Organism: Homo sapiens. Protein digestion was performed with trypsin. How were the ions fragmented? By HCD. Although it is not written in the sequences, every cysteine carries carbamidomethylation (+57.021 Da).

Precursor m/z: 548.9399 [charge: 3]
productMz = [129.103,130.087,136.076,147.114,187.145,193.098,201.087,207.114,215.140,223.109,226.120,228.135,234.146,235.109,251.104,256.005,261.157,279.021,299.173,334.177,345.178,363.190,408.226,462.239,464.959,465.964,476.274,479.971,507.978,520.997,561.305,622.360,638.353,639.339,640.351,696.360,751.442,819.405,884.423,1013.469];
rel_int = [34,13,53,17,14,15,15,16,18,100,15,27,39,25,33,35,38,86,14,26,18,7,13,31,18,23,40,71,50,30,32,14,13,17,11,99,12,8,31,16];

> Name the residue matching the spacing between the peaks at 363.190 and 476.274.
The peaks are 113.084 apart, matching leucine or isoleucine (L/I) with residue mass 113.084.

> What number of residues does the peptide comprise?
15 amino acid residues.

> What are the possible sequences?
YAVQVAEGMGYLESK (99%)

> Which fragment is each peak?
696.360 y6
136.076 immonium Y
476.274 y4
234.146 y2
129.103 y1-H2O
561.305 b5
462.239 b4
884.423 y8
228.135 int(VQ)
334.177 b3
235.109 b2
345.178 y3-H2O
639.339 y5
147.114 y1
1013.469 y9
207.114 a2
201.087 int(AE)
299.173 int(AVQ)
130.087 y1-NH3
363.190 y3

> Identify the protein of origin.
Activated CDC42 kinase 1 (TNK2, Q07912), residues 232 to 246.

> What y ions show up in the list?
y1, y2, y3, y4, y5, y6, y8 and y9.